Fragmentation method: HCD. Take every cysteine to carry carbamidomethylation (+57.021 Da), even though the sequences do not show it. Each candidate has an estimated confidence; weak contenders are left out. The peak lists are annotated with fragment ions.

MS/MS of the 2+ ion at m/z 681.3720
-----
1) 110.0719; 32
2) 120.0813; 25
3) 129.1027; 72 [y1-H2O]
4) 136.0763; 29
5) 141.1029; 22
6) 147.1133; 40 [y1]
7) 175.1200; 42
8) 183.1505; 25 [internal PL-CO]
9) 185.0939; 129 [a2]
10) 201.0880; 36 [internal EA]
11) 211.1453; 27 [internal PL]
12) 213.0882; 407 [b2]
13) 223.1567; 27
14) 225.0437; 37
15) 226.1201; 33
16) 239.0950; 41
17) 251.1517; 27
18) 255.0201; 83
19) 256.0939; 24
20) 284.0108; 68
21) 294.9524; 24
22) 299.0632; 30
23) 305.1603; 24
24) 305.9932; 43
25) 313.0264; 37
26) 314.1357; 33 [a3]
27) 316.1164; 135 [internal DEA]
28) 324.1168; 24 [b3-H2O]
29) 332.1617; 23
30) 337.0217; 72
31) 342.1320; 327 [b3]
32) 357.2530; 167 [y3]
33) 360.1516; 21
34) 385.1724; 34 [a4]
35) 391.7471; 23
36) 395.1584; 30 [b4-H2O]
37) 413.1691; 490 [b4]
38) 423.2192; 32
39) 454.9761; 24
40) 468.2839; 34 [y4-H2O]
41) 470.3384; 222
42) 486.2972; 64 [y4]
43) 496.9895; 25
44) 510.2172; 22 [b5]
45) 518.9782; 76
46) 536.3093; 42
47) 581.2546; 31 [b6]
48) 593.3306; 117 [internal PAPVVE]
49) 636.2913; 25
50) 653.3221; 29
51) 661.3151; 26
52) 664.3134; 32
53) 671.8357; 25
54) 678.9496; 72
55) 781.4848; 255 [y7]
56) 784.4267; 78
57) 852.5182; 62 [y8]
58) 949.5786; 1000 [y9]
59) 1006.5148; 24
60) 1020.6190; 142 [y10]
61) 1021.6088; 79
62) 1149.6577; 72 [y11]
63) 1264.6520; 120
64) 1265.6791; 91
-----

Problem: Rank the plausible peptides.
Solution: PDEAPAPVVEPLK (secure)

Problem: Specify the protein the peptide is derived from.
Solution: Obscurin-like protein 1 (OBSL1, O75147), residues 237 to 249.

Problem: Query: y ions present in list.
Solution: y1, y3, y4, y7, y8, y9, y10 and y11.

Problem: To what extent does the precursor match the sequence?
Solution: Computed m/z 681.3692, giving +4.1 ppm error.

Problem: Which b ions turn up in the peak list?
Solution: b2, b3, b4, b5 and b6.